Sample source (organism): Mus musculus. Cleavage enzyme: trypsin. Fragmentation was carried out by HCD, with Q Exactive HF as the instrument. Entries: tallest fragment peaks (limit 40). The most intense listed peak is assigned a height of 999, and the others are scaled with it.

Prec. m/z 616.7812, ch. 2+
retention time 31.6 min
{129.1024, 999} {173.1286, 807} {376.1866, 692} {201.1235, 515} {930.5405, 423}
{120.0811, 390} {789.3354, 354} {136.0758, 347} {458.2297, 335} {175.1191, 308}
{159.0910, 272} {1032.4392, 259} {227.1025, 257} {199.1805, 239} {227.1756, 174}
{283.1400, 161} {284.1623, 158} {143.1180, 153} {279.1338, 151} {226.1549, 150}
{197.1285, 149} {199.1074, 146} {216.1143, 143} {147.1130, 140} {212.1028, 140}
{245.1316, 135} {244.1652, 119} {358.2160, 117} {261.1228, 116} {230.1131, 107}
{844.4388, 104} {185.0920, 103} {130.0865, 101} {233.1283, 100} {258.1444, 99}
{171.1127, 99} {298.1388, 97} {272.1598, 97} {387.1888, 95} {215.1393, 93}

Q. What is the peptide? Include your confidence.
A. SLGWSEDGPER (0.99)

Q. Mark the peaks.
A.
  159.0910 imm. W
  173.1286 a2+
  175.1191 y1+
  201.1235 b2+
  258.1444 b3+
  789.3354 y7+
  1032.4392 y9+

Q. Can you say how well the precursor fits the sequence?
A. m/z (calc) = 616.7807; error = +0.7 ppm.

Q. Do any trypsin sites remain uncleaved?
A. No missed cleavages.

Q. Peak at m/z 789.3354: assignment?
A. You are looking at y7+ at m/z 789.3354, which corresponds to the last 7 residues (SEDGPER), charge 1+.

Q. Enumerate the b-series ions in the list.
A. b2 and b3.